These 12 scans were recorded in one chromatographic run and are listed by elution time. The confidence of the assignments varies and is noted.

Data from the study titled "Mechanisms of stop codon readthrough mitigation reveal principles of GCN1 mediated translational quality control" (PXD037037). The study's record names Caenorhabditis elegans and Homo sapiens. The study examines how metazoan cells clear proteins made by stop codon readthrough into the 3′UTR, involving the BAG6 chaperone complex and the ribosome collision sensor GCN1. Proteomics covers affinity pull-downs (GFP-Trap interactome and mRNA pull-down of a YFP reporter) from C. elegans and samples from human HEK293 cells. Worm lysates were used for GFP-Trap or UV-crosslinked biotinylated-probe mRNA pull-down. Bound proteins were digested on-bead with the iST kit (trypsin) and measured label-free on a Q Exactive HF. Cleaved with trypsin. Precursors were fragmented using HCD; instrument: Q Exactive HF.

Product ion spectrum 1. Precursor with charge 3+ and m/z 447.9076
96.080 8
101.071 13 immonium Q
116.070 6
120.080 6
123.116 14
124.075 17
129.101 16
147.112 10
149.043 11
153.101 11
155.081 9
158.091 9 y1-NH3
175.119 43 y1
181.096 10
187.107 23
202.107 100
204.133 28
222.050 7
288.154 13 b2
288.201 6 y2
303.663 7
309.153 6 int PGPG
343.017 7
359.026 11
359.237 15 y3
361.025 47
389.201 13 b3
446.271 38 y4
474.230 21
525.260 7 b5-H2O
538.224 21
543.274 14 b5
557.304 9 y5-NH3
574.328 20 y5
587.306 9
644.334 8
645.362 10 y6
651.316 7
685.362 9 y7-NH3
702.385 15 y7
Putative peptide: TK[+58.0055]TPGPGAQSALR (confidence 75%)

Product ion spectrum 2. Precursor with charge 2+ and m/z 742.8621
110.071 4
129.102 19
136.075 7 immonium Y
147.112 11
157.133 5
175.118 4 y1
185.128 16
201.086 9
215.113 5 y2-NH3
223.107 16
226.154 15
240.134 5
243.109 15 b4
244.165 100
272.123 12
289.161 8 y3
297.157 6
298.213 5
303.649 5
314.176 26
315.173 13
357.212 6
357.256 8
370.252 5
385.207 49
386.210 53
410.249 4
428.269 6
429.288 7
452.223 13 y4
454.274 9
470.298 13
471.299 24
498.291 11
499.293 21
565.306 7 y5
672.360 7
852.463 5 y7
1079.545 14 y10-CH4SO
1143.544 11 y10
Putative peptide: GGAGVGSM[+15.9949]TK[+58.0055]IYGGR (confidence 40%)

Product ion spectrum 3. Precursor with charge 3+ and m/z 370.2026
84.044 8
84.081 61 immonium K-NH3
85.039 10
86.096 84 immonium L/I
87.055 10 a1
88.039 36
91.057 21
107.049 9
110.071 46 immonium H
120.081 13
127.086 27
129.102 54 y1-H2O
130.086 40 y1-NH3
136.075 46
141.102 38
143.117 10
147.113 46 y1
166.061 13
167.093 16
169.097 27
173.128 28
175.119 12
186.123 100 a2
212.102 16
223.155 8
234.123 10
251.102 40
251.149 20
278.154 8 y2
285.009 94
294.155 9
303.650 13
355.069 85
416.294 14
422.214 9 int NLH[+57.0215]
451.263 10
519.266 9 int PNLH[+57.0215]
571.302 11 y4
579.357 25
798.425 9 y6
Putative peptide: NVPNLH[+57.0215]VMK (confidence 70%)

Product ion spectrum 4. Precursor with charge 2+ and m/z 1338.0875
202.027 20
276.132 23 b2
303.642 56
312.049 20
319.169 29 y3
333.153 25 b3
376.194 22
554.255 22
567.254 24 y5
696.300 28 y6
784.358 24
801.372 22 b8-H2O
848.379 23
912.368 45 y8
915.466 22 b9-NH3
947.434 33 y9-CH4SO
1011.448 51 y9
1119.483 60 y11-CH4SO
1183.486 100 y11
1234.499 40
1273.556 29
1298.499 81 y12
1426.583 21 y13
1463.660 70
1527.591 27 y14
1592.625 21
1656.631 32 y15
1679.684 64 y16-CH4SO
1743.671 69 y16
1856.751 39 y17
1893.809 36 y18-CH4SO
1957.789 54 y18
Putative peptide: FQGASNLTLSETQN[+0.9840]GDVSEETM[+15.9949]GSR (confidence 99%)

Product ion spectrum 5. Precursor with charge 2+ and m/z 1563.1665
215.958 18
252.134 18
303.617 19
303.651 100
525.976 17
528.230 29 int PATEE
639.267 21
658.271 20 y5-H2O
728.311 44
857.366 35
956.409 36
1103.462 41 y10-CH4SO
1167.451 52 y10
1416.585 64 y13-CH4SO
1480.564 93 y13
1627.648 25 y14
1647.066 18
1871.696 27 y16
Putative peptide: VVVPATEEEAEVDEFPTDGEM[+15.9949]SAQEEDR selected as M+1 (confidence 60%)

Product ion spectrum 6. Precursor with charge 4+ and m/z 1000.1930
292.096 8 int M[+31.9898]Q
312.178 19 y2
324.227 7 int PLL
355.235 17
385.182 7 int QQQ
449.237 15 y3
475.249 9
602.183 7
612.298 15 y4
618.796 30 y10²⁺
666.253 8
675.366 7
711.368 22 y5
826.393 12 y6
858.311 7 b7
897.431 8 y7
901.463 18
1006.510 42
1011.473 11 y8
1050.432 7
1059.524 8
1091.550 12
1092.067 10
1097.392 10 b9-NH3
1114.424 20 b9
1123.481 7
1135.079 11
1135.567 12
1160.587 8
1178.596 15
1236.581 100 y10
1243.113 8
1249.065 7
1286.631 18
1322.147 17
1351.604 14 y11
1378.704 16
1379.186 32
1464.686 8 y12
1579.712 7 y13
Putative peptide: GSMYM[+31.9898]QQQQPLLSTQDFNM[+15.9949]AADIDPQNADVYHHR (confidence 25%); alternatively GSM[+31.9898]YMQQQQPLLSTQDFNM[+15.9949]AADIDPQNADVYHHR (confidence 15%)
Same sequence; the site is what is uncertain.

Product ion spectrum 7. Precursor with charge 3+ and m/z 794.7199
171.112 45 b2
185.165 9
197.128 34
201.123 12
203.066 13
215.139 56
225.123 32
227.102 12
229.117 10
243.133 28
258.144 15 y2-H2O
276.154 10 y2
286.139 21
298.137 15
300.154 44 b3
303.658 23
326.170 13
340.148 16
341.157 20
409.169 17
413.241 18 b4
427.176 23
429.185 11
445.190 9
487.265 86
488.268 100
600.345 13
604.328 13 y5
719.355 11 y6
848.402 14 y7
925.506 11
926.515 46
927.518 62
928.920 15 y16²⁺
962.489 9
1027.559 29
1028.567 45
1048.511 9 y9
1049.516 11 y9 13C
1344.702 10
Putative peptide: AVELLGDIVQNC[+57.0215]SLEDSQIEK, carrying a sodium ion in place of a proton (+21.982 Da) at an undetermined site (confidence 40%)

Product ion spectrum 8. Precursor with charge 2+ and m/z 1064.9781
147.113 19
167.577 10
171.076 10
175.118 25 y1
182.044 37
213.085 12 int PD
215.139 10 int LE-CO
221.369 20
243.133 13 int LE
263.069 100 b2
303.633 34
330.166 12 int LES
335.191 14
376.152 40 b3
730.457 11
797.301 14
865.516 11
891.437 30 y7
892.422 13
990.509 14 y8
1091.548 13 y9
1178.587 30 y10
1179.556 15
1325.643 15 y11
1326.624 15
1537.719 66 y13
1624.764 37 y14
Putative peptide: DM[+15.9949]LESPDFSTVLNTC[+57.0215]LN[+0.9840]R (confidence 65%); alternatively DM[+15.9949]LESPDFSTVLN[+0.9840]TC[+57.0215]LNR (confidence 30%)
Same sequence; the site is what is uncertain.

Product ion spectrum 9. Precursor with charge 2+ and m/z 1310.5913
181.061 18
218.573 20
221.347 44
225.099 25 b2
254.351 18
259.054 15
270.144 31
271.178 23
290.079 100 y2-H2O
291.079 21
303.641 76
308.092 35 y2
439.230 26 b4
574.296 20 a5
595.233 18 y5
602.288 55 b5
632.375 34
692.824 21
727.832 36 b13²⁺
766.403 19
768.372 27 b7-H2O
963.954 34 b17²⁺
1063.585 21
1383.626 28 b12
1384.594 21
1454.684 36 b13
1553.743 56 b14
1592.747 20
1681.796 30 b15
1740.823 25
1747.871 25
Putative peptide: HSTIYPSPEELEAVQNMVSTVEC[+57.0215] (confidence 90%)

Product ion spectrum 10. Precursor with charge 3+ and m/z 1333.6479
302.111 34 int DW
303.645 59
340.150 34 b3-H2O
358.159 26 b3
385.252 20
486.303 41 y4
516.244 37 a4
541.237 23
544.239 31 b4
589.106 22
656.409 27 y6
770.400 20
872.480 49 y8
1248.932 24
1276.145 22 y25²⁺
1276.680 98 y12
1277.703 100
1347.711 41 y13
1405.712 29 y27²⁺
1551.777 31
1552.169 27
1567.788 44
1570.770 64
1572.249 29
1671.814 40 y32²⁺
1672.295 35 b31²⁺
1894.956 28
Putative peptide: ELDWLSNPSFC[+57.0215]VGSITSLSQ[+0.9840]QTEAAPAHVSEGLPLTR (confidence 35%); alternatively ELDWLSNPSFC[+57.0215]VGSITSLSQQ[+0.9840]TEAAPAHVSEGLPLTR (confidence 30%); alternatively ELDWLSN[+0.9840]PSFC[+57.0215]VGSITSLSQQTEAAPAHVSEGLPLTR (confidence 15%)
Same sequence; the site is what is uncertain.

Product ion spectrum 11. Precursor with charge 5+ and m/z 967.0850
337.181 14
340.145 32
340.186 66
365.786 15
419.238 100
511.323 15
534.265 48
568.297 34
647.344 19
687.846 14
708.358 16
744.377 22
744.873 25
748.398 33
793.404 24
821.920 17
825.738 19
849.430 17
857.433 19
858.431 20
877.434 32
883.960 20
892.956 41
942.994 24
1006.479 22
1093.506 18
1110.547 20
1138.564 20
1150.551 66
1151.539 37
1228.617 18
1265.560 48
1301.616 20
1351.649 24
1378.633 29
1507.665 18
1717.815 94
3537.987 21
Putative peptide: no peptide assigned

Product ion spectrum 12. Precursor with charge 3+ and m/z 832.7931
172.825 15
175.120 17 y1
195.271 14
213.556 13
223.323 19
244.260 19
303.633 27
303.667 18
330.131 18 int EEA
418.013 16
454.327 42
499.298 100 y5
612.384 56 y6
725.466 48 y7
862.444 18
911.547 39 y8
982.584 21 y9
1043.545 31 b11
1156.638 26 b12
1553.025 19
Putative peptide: AVGAGLAEVFQLVEEAWLLPAVGR selected as M+1 (confidence 90%)